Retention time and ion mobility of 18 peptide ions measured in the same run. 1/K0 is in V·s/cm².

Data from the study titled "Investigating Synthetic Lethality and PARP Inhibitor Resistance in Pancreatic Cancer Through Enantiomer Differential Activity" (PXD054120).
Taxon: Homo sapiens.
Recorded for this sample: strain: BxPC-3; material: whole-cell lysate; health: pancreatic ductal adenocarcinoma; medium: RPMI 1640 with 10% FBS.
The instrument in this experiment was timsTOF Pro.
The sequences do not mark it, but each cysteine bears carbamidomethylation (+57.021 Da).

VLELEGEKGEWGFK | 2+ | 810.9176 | 35.8 min | 1.115
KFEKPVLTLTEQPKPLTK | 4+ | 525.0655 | 27.0 min | 0.897
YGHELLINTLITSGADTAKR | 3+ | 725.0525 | 37.3 min | 0.999
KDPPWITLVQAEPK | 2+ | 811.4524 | 39.7 min | 1.104
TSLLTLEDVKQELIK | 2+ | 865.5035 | 44.1 min | 1.158
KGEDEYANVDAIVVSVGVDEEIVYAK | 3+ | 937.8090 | 58.2 min | 1.161
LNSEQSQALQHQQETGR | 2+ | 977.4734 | 15.5 min | 1.146
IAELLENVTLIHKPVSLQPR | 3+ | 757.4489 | 40.7 min | 0.964
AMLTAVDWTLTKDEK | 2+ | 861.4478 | 38.0 min | 1.195
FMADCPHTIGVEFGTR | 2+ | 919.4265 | 33.9 min | 1.111
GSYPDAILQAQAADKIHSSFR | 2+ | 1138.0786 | 34.5 min | 1.228
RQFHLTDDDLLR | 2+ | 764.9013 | 29.2 min | 1.037
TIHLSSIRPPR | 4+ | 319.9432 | 21.9 min | 0.705
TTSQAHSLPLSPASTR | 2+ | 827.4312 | 21.3 min | 1.057
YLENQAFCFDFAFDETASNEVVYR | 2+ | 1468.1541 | 58.8 min | 1.385
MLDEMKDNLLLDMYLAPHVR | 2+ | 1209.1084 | 49.3 min | 1.312
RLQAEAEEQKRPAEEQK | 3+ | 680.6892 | 11.9 min | 0.875
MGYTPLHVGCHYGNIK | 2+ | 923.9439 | 25.6 min | 1.145